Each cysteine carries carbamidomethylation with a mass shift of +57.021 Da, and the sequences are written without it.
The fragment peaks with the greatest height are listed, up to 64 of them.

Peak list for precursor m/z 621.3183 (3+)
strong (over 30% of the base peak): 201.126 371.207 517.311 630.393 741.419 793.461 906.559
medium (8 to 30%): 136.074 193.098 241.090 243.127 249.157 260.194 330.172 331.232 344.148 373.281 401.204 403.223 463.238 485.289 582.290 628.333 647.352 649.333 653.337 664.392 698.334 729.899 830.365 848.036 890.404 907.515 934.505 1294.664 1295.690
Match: GYFSIECVLYLWALK, 99%
Modifications: only the fixed ones
Molecular formula: C91H132N18O22S
Theoretical neutral mass: 1860.9484 Da
Bond coverage: 7 of 14
Protein: Protein phosphatase 3 catalytic subunit alpha (PPP3CA, Q08209)
Protein positions: 123-137
Protein's organism: Homo sapiens
Order not shown by the fragments: G1-I5, E6-V8, L14-K15
Annotation: immonium Y (136.07), a2 (193.10), y2 (260.19), y3 (331.23), int(LWA) (371.21), y4 (517.31), y5 (630.39), y6 (793.46), y7 (906.56), y10 (1294.66)

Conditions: Sample: Homo sapiens. The proteins were cleaved with trypsin. The mass spectrometer was TripleTOF 5600.